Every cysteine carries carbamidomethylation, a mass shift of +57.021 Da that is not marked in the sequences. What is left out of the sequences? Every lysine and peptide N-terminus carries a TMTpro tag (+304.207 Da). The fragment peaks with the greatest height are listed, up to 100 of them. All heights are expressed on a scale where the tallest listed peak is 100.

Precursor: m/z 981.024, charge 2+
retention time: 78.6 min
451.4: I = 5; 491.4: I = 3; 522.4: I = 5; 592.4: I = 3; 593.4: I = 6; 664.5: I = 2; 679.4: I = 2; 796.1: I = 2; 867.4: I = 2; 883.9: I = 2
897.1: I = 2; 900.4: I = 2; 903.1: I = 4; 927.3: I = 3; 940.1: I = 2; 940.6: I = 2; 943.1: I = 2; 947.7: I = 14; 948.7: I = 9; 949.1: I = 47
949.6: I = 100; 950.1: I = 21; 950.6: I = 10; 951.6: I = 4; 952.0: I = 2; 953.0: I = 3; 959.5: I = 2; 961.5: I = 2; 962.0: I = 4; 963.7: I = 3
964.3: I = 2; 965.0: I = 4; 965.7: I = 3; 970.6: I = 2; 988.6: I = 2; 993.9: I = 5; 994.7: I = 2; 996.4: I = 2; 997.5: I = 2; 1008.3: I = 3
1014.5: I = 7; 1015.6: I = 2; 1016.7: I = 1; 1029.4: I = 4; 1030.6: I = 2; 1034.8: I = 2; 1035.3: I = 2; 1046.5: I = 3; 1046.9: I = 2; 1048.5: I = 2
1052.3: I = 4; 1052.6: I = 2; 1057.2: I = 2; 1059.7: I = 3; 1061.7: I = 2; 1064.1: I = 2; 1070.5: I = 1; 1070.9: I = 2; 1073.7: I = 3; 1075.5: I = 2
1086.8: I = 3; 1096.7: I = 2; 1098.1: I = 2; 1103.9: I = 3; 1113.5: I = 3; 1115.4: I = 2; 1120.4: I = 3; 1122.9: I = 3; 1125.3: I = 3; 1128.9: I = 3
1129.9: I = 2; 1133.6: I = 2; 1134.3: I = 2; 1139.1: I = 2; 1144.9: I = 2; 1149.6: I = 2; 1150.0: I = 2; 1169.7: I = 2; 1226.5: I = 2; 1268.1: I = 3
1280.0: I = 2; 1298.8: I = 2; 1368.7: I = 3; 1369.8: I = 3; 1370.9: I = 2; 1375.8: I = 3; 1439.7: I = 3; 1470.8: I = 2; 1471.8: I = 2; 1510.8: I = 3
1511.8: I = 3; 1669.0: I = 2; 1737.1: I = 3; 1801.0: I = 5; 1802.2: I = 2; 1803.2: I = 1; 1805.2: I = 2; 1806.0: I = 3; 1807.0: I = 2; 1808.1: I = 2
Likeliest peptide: WTSTSM[+15.9949]PWAAAK [90%]
PTMs: oxidation on M6
Chemical formula: C77[13C]14H139N17[15N]4O24S
Theoretical neutral mass: 1960.0374 Da
Explained intensity: 18%
Backbone bonds with an ion: 8 of 11
From protein: Isoaspartyl peptidase/L-asparaginase (ASRGL1, F6SYY2)
Observed mass: 1960.033 Da
Residues whose order the peaks leave open: T4-M6, P7-W8
Assigned peaks: 947.7 = y6; 948.7 = y6 iso1; 1014.5 = b6; 593.4 = y3; 451.4 = y1; 522.4 = y2; 1368.7 = b9; 1439.7 = b10; 491.4 = b1; 592.4 = b2; 1511.8 = b11 iso1; 1510.8 = b11; 679.4 = b3; 1015.6 = b6 iso1; 1470.8 = y11; 996.4 = b6-H2O; 664.5 = y4; 1471.8 = y11 iso1

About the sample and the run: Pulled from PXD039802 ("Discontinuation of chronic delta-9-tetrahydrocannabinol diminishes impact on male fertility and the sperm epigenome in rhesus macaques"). Organism of origin: Macaca mulatta. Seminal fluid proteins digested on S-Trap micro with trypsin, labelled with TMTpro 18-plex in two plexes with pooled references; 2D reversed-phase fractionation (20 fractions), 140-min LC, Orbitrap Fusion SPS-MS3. The sample: run type: fraction series; material: seminal fluid; mixed conditions: pre-THC, moderate THC, heavy THC and post-discontinuation samples plus pooled reference. The proteins were cleaved with trypsin. The instrument used was Orbitrap Fusion. MS2 resolution: low (0.5 m/z tolerance).